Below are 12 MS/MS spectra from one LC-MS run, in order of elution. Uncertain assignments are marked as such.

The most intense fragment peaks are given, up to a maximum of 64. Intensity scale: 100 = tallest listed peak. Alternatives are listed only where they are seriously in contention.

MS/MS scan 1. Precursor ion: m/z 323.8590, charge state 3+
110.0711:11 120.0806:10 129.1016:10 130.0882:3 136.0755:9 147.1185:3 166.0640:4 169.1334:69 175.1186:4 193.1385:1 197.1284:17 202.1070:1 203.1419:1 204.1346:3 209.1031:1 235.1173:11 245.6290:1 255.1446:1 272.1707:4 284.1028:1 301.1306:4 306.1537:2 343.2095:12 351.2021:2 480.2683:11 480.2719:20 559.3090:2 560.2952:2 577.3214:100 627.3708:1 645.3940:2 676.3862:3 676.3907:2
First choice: PVPVPHAPR [secure, 99%]
Modified residues: none
Neutral mass: 968.555 Da
Labelled peaks: 110.0711 imm. H, 169.1334 a2, 175.1186 y1, 197.1284 b2, 209.1031 internal-HA, 235.1173 internal-PH, 255.1446 y2-NH3, 272.1707 y2, 306.1537 internal-PHA, 343.2095 y3, 480.2683 y4, 560.2952 y5-NH3, 577.3214 y5, 676.3907 y6

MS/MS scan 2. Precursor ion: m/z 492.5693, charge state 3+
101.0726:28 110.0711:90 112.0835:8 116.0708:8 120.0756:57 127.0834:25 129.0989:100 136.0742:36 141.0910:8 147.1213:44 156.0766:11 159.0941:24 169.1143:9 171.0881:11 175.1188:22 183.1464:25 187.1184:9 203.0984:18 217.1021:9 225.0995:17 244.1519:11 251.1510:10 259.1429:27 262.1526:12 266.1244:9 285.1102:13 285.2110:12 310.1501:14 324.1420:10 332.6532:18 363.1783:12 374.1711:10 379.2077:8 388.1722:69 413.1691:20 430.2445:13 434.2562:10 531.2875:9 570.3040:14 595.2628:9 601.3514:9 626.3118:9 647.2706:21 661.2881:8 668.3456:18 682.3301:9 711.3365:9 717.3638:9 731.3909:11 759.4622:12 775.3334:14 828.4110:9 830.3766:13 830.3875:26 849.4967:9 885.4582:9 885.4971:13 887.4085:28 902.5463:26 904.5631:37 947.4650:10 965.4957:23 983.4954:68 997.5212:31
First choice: unknown
Neutral mass: 1474.686 Da

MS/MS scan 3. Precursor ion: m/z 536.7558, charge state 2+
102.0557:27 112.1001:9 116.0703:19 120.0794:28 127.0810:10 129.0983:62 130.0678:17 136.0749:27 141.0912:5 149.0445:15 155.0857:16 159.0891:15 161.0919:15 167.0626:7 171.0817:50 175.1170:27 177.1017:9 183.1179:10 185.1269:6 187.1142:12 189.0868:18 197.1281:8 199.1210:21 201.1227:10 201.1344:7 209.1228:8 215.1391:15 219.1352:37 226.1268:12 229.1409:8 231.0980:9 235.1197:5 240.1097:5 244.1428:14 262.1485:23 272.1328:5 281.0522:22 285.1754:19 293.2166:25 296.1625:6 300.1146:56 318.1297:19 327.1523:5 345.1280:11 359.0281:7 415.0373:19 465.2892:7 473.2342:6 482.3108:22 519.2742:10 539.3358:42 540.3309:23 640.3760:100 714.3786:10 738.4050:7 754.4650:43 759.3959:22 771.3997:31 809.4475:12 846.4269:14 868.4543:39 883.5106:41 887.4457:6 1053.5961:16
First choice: DM[+15.9949]AYVESLK via the M+1 peak [outside chance, 35%]
Neutral mass: 1071.497 Da (M+1 peak)
Labelled peaks: 102.0557 imm. E, 136.0749 imm. Y, 738.4050 y6, 809.4475 y7

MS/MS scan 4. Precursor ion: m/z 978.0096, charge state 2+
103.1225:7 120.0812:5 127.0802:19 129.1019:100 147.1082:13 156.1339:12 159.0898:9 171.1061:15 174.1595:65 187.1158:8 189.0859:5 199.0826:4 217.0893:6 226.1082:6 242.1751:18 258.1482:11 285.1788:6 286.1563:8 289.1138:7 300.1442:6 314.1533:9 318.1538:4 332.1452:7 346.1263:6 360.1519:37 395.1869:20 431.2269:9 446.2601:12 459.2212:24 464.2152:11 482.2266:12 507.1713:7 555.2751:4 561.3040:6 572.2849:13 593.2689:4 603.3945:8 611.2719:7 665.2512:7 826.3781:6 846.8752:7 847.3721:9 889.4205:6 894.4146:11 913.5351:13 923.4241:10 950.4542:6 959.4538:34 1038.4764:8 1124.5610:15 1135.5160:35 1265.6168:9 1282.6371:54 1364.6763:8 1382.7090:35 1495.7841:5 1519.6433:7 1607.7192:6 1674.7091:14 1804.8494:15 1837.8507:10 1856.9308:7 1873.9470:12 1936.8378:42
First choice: SSNAVIVGTGNVNHDELVK via the M+2 peak [probable, 90%]
Modified residues: none
Neutral mass: 1954.005 Da (M+2 peak)
Labelled peaks: 129.1019 y1-H2O, 289.1138 b3, 360.1519 b4, 431.2269 a5, 459.2212 b5, 555.2751 b6-NH3, 1124.5610 y10, 1265.6168 y12-NH3, 1282.6371 y12, 1364.6763 y13-NH3

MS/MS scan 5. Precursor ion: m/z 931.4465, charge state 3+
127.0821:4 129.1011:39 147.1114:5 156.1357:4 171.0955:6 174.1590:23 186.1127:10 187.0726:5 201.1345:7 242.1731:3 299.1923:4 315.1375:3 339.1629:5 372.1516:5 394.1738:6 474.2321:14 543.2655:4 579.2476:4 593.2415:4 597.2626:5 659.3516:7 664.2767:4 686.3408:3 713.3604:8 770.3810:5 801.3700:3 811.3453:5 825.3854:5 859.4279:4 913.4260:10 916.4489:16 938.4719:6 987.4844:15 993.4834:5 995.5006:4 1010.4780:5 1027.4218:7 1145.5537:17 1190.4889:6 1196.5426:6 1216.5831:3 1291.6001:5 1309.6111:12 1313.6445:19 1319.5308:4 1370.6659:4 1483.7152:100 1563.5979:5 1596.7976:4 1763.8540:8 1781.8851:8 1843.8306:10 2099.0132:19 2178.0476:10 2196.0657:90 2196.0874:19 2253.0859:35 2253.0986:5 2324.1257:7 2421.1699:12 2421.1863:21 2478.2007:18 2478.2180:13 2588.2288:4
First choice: GEQGPAGPP[+15.9949]GFQGLP[+15.9949]GPAGTAGEAGKP[+15.9949]GER [favoured, 75%]
Neutral mass: 2791.318 Da
Labelled peaks: 187.0726 b2, 372.1516 b4, 474.2321 y4, 579.2476 b7-H2O, 597.2626 b7, 659.3516 y6, 713.3604 y7-NH3, 859.4279 y8, 916.4489 y9, 987.4844 y10, 993.4834 y21++, 1145.5537 y12, 1196.5426 b13, 1216.5831 y13, 1291.6001 b14-H2O, 1309.6111 b14, 1313.6445 y14, 1370.6659 y15, 1483.7152 y16, 1596.7976 y17, 1763.8540 y19-H2O, 1781.8851 y19, 2099.0132 y22, 2178.0476 y23-H2O, 2196.0657 y23, 2253.0859 y24, 2324.1257 y25, 2421.1863 y26, 2478.2007 y27, 2588.2288 y28-H2O

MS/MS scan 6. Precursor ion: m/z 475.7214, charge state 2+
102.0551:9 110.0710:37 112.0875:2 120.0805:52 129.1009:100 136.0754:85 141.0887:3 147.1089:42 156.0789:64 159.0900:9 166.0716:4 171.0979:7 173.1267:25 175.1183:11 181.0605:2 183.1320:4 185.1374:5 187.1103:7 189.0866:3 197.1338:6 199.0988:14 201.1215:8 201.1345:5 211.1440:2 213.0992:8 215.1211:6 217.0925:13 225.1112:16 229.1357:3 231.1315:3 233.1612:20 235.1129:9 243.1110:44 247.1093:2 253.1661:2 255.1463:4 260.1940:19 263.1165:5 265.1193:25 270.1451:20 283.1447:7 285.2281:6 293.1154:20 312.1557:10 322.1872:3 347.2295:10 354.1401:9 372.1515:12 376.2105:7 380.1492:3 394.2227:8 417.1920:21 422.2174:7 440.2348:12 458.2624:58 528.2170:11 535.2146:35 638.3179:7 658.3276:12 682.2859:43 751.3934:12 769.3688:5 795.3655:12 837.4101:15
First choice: YELQFGGH [probable, 90%]
Modified residues: none
Neutral mass: 949.428 Da
Cleavage: one end was not made by the enzyme
Labelled peaks: 102.0551 imm. E, 110.0710 imm. H, 120.0805 imm. F, 136.0754 imm. Y, 156.0789 y1, 213.0992 y2, 265.1193 a2, 293.1154 b2, 417.1920 y4, 528.2170 y5-NH3, 658.3276 y6, 769.3688 y7-H2O, 795.3655 b7

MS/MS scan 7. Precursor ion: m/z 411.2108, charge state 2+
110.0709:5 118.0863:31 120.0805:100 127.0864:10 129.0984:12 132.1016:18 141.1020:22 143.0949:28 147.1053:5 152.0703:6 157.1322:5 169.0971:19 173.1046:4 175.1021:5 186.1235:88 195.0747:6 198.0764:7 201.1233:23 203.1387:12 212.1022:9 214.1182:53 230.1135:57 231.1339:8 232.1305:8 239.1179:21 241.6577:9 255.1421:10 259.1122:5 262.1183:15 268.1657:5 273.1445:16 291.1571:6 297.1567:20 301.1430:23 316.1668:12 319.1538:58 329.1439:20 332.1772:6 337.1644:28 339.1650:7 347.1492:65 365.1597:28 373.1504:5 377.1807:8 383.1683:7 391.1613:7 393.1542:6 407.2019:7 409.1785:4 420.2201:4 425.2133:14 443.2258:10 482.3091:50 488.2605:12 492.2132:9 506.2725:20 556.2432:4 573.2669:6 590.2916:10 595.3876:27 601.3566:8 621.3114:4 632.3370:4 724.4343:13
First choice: NVTQFNV [probable, 90%]
Modified residues: none
Neutral mass: 820.407 Da
Cleavage: one end was not made by the enzyme
Labelled peaks: 118.0863 y1, 120.0805 imm. F, 186.1235 a2, 214.1182 b2, 232.1305 y2, 297.1567 b3-H2O, 377.1807 internal-TQF, 425.2133 b4-H2O, 443.2258 b4, 573.2669 b5-NH3, 590.2916 b5

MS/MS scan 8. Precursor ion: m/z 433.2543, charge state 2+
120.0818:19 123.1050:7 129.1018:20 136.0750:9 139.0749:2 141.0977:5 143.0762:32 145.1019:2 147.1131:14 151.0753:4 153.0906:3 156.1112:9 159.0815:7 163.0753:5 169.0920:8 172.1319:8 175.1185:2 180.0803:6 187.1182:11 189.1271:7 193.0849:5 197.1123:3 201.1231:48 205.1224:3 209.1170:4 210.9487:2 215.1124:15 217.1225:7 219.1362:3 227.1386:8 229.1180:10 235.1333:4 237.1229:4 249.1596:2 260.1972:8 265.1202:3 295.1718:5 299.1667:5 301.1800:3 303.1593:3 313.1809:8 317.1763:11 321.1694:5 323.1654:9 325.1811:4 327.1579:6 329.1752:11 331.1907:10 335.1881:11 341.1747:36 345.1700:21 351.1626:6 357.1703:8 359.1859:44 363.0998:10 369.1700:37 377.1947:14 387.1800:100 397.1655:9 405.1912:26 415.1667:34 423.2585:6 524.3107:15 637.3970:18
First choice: DLITYLK [favoured, 80%]
Neutral mass: 864.494 Da
Labelled peaks: 129.1018 y1-H2O, 136.0750 imm. Y, 147.1131 y1, 201.1231 a2, 229.1180 b2, 260.1972 y2, 423.2585 y3, 524.3107 y4, 637.3970 y5

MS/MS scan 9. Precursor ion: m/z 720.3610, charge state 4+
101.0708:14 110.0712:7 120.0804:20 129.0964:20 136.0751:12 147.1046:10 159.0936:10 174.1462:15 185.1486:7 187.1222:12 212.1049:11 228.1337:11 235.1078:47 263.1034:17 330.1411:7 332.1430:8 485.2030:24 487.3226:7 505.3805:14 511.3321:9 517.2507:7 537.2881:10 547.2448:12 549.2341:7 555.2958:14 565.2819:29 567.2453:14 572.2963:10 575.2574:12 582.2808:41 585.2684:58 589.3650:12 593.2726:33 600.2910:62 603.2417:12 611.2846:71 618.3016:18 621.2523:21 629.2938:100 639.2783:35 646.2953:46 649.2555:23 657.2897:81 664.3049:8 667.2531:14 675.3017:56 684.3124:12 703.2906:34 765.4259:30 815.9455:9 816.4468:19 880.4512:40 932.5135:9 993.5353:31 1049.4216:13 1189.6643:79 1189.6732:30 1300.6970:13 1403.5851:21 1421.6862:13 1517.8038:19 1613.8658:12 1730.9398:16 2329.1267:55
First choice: DFSTNPNSADVVLNSQPVLN[+0.9840]YDALRK [probable, 90%]
Modified residues: deamidation on N20
Neutral mass: 2877.415 Da
Labelled peaks: 101.0708 imm. Q, 120.0804 imm. F, 136.0751 imm. Y, 235.1078 a2, 263.1034 b2, 330.1411 internal-NSQ, 485.2030 internal-PNSAD, 765.4259 y6, 816.4468 y14++, 880.4512 y7, 993.5353 y8, 1049.4216 b10, 1189.6643 y10, 1300.6970 y11-NH3, 1613.8658 y14-H2O, 1730.9398 y15

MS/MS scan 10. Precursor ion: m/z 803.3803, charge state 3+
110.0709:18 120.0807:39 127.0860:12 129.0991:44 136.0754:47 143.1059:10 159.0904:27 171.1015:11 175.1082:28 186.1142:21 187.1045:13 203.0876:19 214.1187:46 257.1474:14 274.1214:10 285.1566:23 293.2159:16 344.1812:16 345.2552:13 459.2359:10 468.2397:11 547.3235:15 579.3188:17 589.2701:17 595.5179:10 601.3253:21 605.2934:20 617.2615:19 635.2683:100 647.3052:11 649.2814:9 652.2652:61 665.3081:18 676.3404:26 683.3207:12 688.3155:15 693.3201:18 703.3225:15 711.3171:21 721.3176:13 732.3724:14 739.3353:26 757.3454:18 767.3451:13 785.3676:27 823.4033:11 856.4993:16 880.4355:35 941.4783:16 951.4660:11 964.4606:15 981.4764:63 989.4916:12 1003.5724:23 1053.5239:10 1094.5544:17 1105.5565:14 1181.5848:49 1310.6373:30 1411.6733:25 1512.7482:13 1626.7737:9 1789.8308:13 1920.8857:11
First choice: GGVAMAMYNTTESITGFAHSSFK via the M+1 peak [probable, 90%]
Modified residues: none
Neutral mass: 2407.119 Da (M+1 peak)
Labelled peaks: 110.0709 imm. H, 120.0807 imm. F, 136.0754 imm. Y, 214.1187 b3, 274.1214 internal-AMA, 285.1566 b4, 468.2397 y4, 605.2934 y5, 647.3052 y12-NH3++, 676.3404 y6, 823.4033 y7, 880.4355 y8, 964.4606 y9-NH3, 981.4764 y9, 1094.5544 y10, 1181.5848 y11, 1310.6373 y12, 1411.6733 y13, 1512.7482 y14, 1626.7737 y15, 1789.8308 y16, 1920.8857 y17

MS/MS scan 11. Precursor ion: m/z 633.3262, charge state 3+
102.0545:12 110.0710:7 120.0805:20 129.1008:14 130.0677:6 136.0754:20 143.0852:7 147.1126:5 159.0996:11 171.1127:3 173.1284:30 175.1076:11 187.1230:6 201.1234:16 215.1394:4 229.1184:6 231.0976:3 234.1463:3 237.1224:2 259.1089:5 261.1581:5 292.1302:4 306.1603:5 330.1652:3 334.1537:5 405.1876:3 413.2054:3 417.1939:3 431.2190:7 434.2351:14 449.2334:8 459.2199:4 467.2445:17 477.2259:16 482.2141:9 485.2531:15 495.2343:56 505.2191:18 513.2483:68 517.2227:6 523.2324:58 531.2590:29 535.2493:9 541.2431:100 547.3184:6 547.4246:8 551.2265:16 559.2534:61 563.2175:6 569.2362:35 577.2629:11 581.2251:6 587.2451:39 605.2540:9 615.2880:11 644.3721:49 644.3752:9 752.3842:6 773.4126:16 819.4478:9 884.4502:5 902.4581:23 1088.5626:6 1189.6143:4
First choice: SIETYLTSVEEPLSATR via the M+2 peak [secure, 99%]
Modified residues: none
Neutral mass: 1896.957 Da (M+2 peak)
Labelled peaks: 102.0545 imm. E, 136.0754 imm. Y, 173.1284 a2, 201.1234 b2, 330.1652 b3, 413.2054 b4-H2O, 431.2190 b4, 434.2351 y4, 547.3184 y5, 644.3721 y6, 773.4126 y7, 884.4502 y8-H2O, 902.4581 y8, 1088.5626 y10, 1189.6143 y11

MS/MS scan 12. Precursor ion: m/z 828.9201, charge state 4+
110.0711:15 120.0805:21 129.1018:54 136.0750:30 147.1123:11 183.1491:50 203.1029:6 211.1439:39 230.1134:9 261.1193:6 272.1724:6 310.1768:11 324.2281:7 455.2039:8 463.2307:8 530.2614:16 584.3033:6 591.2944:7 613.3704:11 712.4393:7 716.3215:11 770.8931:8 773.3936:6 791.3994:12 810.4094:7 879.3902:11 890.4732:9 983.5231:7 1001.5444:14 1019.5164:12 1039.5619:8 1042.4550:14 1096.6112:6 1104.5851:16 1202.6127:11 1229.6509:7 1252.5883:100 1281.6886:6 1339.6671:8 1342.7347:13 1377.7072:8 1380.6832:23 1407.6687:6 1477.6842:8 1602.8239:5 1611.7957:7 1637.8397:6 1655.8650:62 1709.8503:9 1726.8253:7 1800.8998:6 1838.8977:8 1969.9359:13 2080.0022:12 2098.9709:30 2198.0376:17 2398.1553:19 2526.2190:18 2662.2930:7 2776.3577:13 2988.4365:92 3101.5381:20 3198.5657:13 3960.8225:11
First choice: LPLPDLHQSLVEMEESLKPLYYADGYYK via the M+1 peak [secure, 99%]
Modified residues: none
Neutral mass: 3311.651 Da (M+1 peak)
Labelled peaks: 110.0711 imm. H, 129.1018 y1-H2O, 136.0750 imm. Y, 147.1123 y1, 183.1491 a2, 211.1439 b2, 310.1768 y2, 324.2281 b3, 463.2307 internal-PDLH, 530.2614 y4, 716.3215 y6, 879.3902 y7, 983.5231 b9-H2O, 1001.5444 b9, 1042.4550 y8, 1096.6112 b10-H2O, 1252.5883 y10, 1342.7347 b12, 1380.6832 y11, 1602.8239 b14, 1709.8503 y14, 1800.8998 b16-H2O, 1838.8977 y15, 1969.9359 y16, 2098.9709 y17, 2198.0376 y18, 2398.1553 y20, 2526.2190 y21, 2776.3577 y23, 2988.4365 y25, 3101.5381 y26, 3198.5657 y27

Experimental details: The peptides result from digestion with trypsin.